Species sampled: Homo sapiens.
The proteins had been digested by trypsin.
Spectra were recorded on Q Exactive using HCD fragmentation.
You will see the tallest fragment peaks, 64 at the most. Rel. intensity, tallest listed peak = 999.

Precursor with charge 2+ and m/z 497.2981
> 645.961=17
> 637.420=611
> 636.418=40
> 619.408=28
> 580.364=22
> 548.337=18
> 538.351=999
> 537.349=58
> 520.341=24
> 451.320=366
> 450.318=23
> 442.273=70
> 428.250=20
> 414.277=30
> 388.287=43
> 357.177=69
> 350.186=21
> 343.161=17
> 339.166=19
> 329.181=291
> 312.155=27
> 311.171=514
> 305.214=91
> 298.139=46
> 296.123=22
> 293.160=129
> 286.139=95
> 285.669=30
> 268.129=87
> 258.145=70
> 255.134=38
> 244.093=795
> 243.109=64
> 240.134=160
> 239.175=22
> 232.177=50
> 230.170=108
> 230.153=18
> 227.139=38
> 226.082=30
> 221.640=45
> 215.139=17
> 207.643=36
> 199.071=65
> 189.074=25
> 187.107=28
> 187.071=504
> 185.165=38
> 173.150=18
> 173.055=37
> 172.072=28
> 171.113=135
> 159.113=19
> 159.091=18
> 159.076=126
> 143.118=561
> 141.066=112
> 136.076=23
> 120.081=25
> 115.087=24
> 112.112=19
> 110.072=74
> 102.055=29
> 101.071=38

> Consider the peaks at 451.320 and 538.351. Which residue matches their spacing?
The step is 87.031; serine (S) has residue mass 87.032 and matches it.

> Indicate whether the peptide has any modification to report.
Yes, the peptide carries a TMTpro tag on K7.

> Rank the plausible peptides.
ADGIVSK[+304.2071] [0.95]

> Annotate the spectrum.
int. GI-CO 143.118 | a2 159.076 | int. VS-CO 159.113 | int. GI 171.113 | int. DG 173.055 | b2 187.071 | int. VS 187.107 | b3-H2O 226.082 | b3 244.093 | int. DGI 286.139 | tag ion 305.214 | a4 329.181 | b4-H2O 339.166 | b4 357.177 | y1 451.320 | y2-H2O 520.341 | y2 538.351 | y3-H2O 619.408 | y3 637.420

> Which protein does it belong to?
Small ribosomal subunit protein eS21 (RPS21, P63220), residues 75 to 81.

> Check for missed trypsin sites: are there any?
None.